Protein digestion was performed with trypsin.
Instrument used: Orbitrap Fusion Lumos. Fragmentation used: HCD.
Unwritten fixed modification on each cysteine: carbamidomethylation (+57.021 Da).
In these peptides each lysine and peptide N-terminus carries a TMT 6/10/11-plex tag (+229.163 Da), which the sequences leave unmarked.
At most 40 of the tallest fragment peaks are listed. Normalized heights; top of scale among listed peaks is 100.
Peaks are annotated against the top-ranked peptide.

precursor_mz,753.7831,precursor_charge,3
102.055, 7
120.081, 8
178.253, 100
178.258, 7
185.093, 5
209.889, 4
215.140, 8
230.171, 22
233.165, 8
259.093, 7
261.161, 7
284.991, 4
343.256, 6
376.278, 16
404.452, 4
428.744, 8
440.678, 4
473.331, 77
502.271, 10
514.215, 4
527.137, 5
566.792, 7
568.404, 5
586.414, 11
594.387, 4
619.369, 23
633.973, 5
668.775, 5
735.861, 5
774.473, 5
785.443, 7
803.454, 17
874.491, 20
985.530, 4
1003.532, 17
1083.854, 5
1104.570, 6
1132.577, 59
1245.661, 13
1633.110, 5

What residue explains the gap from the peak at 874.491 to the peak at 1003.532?
For a gap of 129.041, the match is glutamate (E), with residue mass 129.043.

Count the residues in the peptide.
16 residues.

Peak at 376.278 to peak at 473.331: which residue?
The difference is 97.053, which corresponds to proline (P), residue mass 97.053.

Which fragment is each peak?
102.055 is Imm-E, 120.081 is Imm-F, 185.093 is PS internal, 215.140 is LT internal, 230.171 is intact tag, 259.093 is EE internal, 343.256 is b1, 376.278 is y1, 473.331 is y2, 514.215 is PSAEE internal, 568.404 is y3-H2O, 586.414 is y3, 619.369 is b3, 785.443 is b5-H2O, 803.454 is b5, 874.491 is b6, 985.530 is b7-H2O, 1003.532 is b7, 1132.577 is b8, 1245.661 is b9

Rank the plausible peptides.
IFEPSAEEILTTLLPK [very strong, 99%]